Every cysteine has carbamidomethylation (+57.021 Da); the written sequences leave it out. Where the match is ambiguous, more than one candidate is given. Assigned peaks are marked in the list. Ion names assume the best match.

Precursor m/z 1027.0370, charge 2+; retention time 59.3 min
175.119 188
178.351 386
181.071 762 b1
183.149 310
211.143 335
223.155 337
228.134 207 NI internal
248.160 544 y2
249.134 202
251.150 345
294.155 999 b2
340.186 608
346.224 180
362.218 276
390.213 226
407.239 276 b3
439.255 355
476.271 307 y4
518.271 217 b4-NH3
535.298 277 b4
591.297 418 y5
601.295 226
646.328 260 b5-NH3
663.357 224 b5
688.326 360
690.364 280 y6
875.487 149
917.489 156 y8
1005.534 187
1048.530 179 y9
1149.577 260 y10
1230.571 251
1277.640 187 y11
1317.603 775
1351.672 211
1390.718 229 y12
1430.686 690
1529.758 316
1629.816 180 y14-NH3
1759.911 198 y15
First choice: (+43.01)-HILQQLQTMNIVDLDTK (confidence 0.90)
PTMs: carbamylation on the N-terminus; Elemental formula: C88H149N25O29S; Calculated monoisotopic mass: 2052.0674 Da; Precursor mass error: -3.9 ppm; Share of listed intensity explained: 47%; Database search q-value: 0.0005; From protein: Small ribosomal subunit protein eS19x (RPS19C, Q9FNP8); Protein positions: 103-119; Species: Arabidopsis thaliana; Neutral mass: 2052.059 Da; Order taken from the database: N10-I11, L14-D15, T16-K17

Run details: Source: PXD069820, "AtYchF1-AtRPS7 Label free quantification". Source organism: Arabidopsis thaliana. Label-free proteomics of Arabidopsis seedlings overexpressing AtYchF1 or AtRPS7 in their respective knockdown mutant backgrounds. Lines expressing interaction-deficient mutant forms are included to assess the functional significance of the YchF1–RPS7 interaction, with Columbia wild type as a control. Sample conditions: material: whole seedlings; time: 11 days old. Digestion of the proteins employed trypsin. Spectra were recorded on Orbitrap Fusion Lumos using HCD fragmentation.